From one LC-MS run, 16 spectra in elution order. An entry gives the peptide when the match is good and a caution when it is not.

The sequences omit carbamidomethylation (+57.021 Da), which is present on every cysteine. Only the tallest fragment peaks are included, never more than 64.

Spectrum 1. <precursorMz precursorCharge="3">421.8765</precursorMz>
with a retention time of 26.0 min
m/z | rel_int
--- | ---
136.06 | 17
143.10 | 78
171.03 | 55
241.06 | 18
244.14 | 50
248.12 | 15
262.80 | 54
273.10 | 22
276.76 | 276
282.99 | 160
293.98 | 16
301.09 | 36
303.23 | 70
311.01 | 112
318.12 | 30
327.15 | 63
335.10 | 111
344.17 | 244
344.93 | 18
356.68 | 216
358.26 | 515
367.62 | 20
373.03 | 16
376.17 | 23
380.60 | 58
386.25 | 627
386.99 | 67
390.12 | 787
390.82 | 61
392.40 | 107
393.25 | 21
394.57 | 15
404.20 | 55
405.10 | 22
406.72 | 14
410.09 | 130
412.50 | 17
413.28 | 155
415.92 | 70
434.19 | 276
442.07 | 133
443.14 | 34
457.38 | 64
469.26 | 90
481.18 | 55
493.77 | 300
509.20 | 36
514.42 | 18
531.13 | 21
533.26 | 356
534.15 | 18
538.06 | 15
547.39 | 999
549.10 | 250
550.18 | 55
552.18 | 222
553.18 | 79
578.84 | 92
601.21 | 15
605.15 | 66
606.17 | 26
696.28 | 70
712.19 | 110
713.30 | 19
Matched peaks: y9 2+ = 547.39; b7 2+ = 358.26; b9-H2O 2+ = 493.77; b6 2+ = 276.76; y4 = 549.10; b6 = 552.18; y5 2+ = 356.68; y5 = 712.19; y6 2+ = 392.40; y8 2+ = 469.26; b6 isotope = 553.18; a2 = 143.10; b3 = 327.15; b5 = 481.18; y4 isotope = 550.18; b2 = 171.03; y4-H2O = 531.13; y5 isotope = 713.30
Proposed sequence: GIRPGAYCEP[Oxidation]K
Probability: 0.35
Other possibilities: other - 0.65

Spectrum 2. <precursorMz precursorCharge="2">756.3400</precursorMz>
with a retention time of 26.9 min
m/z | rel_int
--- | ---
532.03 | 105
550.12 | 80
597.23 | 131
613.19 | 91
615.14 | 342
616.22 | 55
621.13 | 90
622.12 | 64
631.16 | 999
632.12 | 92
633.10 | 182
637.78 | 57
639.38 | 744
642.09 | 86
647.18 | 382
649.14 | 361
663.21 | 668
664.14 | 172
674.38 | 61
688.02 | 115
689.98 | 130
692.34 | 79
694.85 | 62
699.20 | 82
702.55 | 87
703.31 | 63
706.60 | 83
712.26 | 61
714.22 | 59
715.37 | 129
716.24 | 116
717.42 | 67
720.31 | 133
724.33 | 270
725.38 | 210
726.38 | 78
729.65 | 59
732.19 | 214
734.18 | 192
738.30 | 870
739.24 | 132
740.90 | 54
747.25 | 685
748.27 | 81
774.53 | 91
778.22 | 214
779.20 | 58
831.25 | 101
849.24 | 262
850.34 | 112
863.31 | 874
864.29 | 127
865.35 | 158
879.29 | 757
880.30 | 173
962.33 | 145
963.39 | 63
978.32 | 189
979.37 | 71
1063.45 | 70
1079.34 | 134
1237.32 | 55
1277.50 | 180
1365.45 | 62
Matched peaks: b6-H2O or y11 2+ = 631.16; y7 = 863.31; prec-H2O 2+ = 747.25; y5 = 647.18; b6 = 649.14; b7-H2O = 732.19; b8 = 865.35; y8 or b9 = 962.33; y7 isotope = 864.29; b5 or y4 = 550.12; y9 = 1063.45; b12 = 1365.45; b11 = 1237.32
Proposed sequence: M[Dioxidation]SPTTVTDPM[Oxidation]QQK
Probability: 0.80
Other possibilities: M[Dioxidation]SPTTVTDP[Oxidation]MQQK - 0.10
The site of the modification is ambiguous.
From protein: Membrane protein insertase YidC (yidC, P65625)

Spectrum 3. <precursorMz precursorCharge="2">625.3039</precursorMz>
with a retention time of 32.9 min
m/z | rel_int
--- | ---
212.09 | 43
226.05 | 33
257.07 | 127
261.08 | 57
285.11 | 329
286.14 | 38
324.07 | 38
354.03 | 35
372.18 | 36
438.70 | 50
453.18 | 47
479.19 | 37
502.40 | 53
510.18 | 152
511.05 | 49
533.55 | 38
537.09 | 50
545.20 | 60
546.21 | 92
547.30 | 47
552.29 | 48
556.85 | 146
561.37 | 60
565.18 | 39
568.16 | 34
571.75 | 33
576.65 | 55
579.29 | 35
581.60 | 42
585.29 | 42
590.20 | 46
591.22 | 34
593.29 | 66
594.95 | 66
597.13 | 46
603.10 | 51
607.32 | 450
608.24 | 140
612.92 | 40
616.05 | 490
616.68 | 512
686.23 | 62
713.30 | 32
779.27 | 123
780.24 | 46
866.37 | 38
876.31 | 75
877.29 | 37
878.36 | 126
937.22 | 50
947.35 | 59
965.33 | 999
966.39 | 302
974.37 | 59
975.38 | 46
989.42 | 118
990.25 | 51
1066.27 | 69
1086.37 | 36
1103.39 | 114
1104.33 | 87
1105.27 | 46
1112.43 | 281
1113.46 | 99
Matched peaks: y8 = 965.33; prec-H2O 2+ = 616.68; b2 = 285.11; y8 isotope = 966.39; y9 = 1112.43; y9 2+ = 556.85; a2 = 257.07; y7 = 878.36; y6 = 779.27; b8 = 989.42; b9 = 1103.39; y9 isotope = 1113.46; b9 isotope = 1104.33; b7 = 876.31; y8-H2O = 947.35; y2 = 261.08; b8 isotope = 990.25; y4 = 537.09; b4-H2O = 453.18; y6 isotope = 780.24; b5 = 585.29; b7 isotope = 877.29; b3 = 372.18; b9-NH3 = 1086.37; b3-H2O = 354.03; b5-NH3 = 568.16; b6 = 713.30
Proposed sequence: HFSVNQM[Dioxidation]INK
Probability: 0.90
Molecular formula: C53H84N16O17S | From protein: Tyrosine--tRNA ligase (tyrS, P0AGK0)

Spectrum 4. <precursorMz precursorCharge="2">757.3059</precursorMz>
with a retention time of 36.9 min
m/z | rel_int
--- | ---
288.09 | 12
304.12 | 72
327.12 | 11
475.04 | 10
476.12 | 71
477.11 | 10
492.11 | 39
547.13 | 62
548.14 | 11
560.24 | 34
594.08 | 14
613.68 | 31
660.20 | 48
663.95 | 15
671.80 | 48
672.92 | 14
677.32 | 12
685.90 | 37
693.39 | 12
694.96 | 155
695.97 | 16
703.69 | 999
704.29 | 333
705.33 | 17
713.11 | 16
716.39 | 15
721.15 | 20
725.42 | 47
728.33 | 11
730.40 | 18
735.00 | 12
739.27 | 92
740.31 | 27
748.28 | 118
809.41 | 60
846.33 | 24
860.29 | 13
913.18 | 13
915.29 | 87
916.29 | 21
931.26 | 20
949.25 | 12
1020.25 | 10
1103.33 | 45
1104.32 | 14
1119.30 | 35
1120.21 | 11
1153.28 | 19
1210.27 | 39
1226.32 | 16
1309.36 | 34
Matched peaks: prec-H2O 2+ = 748.28; y2 = 304.12; y4 = 476.12; y5 = 547.13; y6 = 660.20; b11 = 1210.27; y12-H2O = 1309.36; y11 2+ = 613.68; y8 = 846.33; y5 isotope = 548.14; y4 isotope = 477.11
Proposed sequence: WTGM[Dioxidation]CGELAGDER
Probability: 0.90
Molecular formula: C60H92N18O24S2 | From protein: Phosphoenolpyruvate-protein phosphotransferase (ptsI, P08839)

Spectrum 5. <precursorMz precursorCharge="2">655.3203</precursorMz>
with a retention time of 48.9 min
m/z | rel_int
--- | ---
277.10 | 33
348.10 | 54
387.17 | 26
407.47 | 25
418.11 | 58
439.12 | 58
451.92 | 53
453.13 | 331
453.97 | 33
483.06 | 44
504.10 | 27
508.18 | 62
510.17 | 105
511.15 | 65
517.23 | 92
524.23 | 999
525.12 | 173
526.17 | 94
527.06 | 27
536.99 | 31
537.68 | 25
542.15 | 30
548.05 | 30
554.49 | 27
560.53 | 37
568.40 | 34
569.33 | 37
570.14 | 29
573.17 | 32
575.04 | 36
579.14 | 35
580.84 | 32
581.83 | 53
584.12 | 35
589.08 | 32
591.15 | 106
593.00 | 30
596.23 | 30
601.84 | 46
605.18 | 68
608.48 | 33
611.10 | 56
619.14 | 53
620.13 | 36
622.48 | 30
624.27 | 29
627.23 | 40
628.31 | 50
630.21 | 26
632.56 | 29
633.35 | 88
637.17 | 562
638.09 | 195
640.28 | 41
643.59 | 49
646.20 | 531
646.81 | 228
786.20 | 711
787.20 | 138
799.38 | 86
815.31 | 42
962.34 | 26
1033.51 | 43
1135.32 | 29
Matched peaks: y4 = 524.23; b6 = 786.20; prec-H2O 2+ = 646.20; b7-H2O 2+ = 453.13; y4 isotope = 525.12; b6 isotope = 787.20; y8 2+ = 517.23; y6 = 799.38; b3 = 348.10; y8 = 1033.51; b2 = 277.10; y7 = 962.34; y3 = 387.17
Proposed sequence: FEAYGW[Dioxidation]HVIR
Probability: 0.90
Molecular formula: C62H84N16O16 | From protein: Transketolase 1 (tktA, P27302)

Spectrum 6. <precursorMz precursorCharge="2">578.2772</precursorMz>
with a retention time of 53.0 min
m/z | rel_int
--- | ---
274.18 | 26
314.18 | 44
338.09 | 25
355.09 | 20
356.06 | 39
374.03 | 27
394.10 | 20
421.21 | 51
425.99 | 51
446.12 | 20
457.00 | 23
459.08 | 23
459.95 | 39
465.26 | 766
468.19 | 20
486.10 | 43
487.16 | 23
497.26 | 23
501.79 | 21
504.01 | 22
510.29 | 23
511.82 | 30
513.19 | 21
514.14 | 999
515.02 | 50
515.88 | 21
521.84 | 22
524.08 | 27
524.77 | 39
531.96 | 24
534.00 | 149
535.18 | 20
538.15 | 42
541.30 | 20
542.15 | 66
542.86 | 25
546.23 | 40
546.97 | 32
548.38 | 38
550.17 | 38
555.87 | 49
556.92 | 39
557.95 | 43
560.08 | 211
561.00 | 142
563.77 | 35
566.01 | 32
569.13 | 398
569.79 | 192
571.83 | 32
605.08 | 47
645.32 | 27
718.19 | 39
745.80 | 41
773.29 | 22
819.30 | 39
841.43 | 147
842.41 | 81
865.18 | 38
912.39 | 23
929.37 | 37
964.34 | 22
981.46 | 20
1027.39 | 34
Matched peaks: y8 2+ = 514.14; prec-H2O 2+ = 569.13; y4 = 534.00; y3 = 421.21; b6-NH3 = 718.19; y8 = 1027.39; y2 = 274.18; y7 = 912.39; b4 = 459.08; b8-NH3 = 964.34; b8 = 981.46; y4 isotope = 535.18
Proposed sequence: QDTNM[Dioxidation]LFVR
Probability: 0.90
Molecular formula: C48H78N14O17S | From protein: Low specificity L-threonine aldolase (ltaE, P58319)

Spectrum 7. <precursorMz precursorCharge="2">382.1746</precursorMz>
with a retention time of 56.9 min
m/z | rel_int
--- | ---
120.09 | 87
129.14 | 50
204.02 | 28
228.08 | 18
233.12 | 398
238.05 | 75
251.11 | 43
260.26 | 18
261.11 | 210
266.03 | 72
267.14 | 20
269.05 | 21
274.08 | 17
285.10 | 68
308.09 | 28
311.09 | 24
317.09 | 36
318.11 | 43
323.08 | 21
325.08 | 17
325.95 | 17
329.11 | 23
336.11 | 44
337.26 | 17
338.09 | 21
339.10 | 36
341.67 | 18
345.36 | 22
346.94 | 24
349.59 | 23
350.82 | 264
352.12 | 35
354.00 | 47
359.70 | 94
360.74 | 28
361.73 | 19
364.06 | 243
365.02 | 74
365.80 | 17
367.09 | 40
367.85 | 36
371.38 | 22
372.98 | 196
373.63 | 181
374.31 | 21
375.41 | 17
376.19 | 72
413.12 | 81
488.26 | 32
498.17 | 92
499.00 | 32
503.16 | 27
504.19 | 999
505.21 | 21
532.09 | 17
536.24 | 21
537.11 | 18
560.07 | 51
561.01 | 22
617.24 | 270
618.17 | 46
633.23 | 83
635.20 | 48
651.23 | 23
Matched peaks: y6 = 504.19; b7 = 617.24; y3 = 261.11; prec-H2O 2+ = 372.98; b6 = 560.07; y7 = 635.20; y2 = 204.02; b5 = 503.16; b6 isotope = 561.01; y6 isotope = 505.21
Proposed sequence: QMQ[Deamidated]GGGGK
Probability: 0.90
Molecular formula: C29H50N10O12S | From protein: ATP-dependent zinc metalloprotease FtsH (ftsH, Q8X9L0)

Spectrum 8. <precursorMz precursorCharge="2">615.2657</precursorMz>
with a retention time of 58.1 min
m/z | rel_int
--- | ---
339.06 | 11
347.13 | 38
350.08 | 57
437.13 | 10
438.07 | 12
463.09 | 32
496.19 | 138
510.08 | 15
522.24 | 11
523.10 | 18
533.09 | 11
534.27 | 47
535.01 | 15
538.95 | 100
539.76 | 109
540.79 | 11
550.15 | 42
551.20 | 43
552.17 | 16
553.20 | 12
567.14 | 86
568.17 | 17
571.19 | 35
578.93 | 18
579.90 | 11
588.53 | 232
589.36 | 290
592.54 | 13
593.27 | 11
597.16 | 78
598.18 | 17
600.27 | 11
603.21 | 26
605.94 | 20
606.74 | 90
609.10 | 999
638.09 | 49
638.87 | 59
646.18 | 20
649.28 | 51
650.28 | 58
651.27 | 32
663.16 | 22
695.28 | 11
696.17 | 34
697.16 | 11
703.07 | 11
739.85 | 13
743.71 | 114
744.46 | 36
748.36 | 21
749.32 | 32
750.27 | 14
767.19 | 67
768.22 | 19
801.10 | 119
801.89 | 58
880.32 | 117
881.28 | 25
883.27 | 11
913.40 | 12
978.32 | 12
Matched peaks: y8 = 880.32; y5 = 567.14; y7 = 767.19; b2 = 350.08; b4 = 534.27; y5-NH3 = 550.15; y3 = 347.13; y6 = 696.17; y7-H2O = 749.32; b3 = 463.09; y8 isotope = 881.28; b5 = 663.16; y7 isotope = 768.22; y5 isotope = 568.17; y6 isotope = 697.16
Proposed sequence: WM[Dioxidation]IAEGYGDR
Probability: 0.35
Other possibilities: W[Dioxidation]MIAEGYGDR - 0.05; other - 0.60
The site of the modification is ambiguous.

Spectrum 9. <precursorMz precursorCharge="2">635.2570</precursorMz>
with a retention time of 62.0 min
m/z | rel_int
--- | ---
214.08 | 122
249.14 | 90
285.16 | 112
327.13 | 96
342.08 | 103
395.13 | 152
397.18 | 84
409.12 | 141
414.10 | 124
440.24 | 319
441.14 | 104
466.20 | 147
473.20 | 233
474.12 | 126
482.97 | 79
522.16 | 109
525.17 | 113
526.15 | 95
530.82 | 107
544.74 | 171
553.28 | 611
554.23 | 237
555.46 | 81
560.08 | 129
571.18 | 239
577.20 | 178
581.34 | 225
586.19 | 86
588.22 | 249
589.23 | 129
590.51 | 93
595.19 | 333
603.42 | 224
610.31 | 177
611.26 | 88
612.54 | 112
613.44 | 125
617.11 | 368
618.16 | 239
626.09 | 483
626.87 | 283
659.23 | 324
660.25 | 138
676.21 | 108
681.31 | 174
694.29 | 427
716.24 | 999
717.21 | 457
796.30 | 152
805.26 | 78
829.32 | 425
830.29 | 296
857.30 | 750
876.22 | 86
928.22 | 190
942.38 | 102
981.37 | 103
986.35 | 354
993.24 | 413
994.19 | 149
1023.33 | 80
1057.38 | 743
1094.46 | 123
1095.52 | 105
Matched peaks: prec-H2O 2+ = 626.09; y7 = 993.24; b3 = 440.24; b7 = 928.22; y7 isotope = 994.19; b3 isotope = 441.14; y2 = 342.08; a2 = 249.14
Proposed sequence: LYYGHFM[Oxidation]CY
Probability: 0.40
Other possibilities: other - 0.60

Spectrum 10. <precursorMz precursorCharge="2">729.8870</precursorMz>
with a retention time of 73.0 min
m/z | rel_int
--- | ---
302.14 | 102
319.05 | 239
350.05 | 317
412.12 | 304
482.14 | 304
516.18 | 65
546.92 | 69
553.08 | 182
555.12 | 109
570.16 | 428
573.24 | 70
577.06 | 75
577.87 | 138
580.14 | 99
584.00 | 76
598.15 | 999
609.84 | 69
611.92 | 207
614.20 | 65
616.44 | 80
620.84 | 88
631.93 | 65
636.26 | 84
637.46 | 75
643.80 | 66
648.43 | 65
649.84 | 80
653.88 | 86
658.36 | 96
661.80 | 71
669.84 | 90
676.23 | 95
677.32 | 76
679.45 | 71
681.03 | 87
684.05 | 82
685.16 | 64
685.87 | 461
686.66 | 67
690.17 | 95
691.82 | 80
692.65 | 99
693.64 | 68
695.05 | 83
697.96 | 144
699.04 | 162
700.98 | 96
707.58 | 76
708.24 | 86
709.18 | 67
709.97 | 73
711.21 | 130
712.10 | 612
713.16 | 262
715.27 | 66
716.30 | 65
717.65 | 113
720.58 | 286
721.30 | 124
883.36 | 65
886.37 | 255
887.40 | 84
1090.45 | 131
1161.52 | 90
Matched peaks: y7 = 886.37; y9 = 1090.45; b6-H2O = 555.12; y5 = 690.17; y10 = 1161.52; y7 isotope = 887.40; b6 = 573.24
Proposed sequence: SPIAGM[Oxidation]PVLEVW[Oxidation]K
Probability: 0.35
Other possibilities: other - 0.65

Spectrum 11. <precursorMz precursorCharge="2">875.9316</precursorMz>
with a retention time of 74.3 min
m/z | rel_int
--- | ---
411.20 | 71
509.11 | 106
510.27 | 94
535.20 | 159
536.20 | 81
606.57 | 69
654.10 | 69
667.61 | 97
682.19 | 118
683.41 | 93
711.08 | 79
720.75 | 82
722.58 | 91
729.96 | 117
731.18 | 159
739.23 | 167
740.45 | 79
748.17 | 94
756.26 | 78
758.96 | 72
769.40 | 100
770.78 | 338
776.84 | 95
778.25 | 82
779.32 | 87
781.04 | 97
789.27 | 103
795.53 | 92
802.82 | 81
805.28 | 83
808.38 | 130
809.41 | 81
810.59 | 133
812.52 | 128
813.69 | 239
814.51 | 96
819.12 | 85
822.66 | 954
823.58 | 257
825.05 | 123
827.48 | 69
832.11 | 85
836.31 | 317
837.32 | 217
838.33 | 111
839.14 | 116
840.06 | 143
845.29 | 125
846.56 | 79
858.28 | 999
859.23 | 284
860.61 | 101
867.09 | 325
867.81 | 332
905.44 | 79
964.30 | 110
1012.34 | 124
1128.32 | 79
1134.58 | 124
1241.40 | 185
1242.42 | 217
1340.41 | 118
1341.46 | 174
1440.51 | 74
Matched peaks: prec-NH3 2+ = 867.81; prec-H2O 2+ = 867.09; y10 = 1241.40; y6 or b7 = 739.23; y4 = 535.20; y8 or b9 = 1012.34; y5 = 682.19; y11 = 1340.41; y13 2+ = 776.84; b4 = 411.20
Proposed sequence: TPIVVNDCP[Oxidation]GFFVNR
Probability: 0.30
Other possibilities: other - 0.70

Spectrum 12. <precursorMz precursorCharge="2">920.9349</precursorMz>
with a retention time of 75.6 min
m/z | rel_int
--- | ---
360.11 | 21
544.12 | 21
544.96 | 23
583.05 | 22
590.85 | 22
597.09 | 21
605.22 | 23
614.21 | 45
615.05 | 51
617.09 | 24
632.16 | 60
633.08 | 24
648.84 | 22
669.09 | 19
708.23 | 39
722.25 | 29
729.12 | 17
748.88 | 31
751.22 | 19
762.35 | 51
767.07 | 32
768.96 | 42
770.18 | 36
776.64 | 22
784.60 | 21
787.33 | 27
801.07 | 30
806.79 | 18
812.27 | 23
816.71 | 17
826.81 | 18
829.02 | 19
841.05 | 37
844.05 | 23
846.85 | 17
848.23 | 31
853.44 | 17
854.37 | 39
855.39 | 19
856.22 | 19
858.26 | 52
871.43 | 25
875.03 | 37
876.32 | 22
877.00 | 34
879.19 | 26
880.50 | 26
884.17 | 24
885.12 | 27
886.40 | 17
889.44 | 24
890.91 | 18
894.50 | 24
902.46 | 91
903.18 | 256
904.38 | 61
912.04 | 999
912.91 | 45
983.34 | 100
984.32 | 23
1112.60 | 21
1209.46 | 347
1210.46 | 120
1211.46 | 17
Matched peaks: prec-H2O 2+ = 912.04; y11 = 1209.46; y11 isotope = 1210.46; y9 = 983.34; b4 = 632.16; b6 = 858.26; b4-NH3 = 615.05; b4-H2O = 614.21; y7 = 787.33; b4 isotope = 633.08; y9 isotope = 984.32; y10 = 1112.60; y5 = 544.12; y3 = 360.11
Proposed sequence: W[Oxidation]DWQPEPVNEALNAR
Probability: 0.60
Other possibilities: WDW[Oxidation]QPEPVNEALNAR - 0.15; other - 0.25
The site of the modification is ambiguous.

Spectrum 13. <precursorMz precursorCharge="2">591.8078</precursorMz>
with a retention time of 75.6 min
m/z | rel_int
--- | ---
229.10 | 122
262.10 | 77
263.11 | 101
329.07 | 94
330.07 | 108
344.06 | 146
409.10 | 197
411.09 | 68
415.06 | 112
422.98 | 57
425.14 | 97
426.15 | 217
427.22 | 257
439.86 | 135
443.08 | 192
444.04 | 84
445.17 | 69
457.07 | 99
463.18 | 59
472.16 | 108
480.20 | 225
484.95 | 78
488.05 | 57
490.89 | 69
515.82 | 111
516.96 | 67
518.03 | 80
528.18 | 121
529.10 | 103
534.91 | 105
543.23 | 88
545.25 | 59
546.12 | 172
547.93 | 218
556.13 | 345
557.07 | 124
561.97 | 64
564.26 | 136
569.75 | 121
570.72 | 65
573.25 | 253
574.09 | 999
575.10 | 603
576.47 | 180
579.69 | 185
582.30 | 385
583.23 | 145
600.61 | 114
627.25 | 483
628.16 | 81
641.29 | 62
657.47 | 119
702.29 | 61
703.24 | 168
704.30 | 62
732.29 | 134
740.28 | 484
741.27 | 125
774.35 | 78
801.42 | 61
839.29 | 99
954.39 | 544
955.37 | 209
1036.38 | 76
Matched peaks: y8 = 954.39; y6 = 740.28; y5 = 627.25; prec-H2O 2+ = 582.30; b5 = 556.13; y4 = 480.20; y8 isotope = 955.37; y3 = 409.10; b4 = 443.08; b6 = 703.24; b3 = 344.06; y6 isotope = 741.27; b5 isotope = 557.07; b2 or y2-NH3 = 229.10; a5 = 528.18; a4 = 415.06; y7 = 839.29; b4-H2O = 425.14; y5 isotope = 628.16; b7 = 774.35; b9 = 1036.38; b6 isotope = 704.30; y4-NH3 = 463.18
Proposed sequence: VEDVLFAM[Dioxidation]VK
Probability: 0.90
Molecular formula: C53H87N11O17S | From protein: Uncharacterized protein YjbR (yjbR, P0AF51)

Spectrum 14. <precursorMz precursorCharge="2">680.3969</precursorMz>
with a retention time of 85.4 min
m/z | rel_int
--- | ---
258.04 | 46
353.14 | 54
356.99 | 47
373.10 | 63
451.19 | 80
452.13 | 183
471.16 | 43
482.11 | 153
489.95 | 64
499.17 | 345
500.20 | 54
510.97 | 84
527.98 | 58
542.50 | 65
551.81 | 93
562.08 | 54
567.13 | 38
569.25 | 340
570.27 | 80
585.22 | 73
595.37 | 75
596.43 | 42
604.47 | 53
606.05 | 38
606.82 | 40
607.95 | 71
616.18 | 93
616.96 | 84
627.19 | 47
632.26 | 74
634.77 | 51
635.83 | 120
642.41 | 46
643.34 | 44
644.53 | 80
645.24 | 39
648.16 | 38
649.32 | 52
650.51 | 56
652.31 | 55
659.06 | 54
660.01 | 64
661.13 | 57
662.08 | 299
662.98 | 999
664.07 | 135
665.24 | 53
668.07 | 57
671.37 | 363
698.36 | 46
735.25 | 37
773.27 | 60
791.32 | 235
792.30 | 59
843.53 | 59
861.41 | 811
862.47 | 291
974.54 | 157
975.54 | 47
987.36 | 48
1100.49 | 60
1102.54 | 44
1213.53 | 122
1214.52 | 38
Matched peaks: no assignments
Proposed sequence: none found

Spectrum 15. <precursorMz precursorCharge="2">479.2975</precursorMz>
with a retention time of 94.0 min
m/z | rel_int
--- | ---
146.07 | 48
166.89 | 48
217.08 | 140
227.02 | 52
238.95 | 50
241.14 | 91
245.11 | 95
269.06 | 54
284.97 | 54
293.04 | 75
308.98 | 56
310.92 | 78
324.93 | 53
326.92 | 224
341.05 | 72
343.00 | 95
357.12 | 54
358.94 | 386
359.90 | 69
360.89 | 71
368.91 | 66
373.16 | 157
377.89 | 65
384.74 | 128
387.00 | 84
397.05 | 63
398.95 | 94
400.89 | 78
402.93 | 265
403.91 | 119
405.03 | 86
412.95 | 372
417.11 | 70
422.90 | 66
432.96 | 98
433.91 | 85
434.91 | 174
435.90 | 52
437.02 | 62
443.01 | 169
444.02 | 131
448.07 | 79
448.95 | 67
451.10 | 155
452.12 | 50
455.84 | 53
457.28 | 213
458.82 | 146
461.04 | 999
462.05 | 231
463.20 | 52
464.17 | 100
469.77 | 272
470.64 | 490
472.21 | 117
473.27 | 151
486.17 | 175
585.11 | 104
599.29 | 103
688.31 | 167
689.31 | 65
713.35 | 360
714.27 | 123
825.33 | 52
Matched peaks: no assignments
Proposed sequence: none found

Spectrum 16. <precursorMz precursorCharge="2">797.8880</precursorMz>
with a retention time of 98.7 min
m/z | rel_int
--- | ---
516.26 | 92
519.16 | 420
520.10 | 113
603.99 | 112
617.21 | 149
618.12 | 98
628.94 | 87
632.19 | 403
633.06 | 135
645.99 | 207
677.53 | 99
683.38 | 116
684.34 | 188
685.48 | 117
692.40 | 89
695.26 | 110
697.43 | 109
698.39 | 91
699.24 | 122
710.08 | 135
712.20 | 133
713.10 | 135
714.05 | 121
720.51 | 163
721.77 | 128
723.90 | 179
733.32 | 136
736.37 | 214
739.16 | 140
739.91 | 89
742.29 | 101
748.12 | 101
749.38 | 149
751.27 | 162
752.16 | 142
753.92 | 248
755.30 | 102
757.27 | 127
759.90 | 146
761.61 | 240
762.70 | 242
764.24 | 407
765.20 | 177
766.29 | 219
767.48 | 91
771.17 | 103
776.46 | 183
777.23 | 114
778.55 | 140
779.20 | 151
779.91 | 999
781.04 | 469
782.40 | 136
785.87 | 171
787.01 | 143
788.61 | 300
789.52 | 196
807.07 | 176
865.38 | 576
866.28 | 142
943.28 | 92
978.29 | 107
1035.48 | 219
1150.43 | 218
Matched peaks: y7 = 865.38; y6 = 764.24; y9 = 1035.48; y10 = 1150.43; y6 isotope = 765.20; y5 or b6 = 617.21; y7 isotope = 866.28; b7-H2O = 712.20; b9 or y8 = 978.29; y4 = 516.26
Proposed sequence: N[Deamidated]NSQDGLTFTDLLR
Probability: 0.50
Other possibilities: NN[Deamidated]SQDGLTFTDLLR - 0.45
The site of the modification is ambiguous.
From protein: Purine nucleoside transporter (punC, P37597)

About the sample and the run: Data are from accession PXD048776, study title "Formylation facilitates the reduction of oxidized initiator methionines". The sample comes from Escherichia coli. Conditions of this sample: method: C18 nanoLC, Orbitrap Fusion Lumos, positive mode, DDA CID. The proteins were cleaved with trypsin. Acquired with CID fragmentation. Low-resolution MS/MS; allow 0.5 m/z on fragment masses.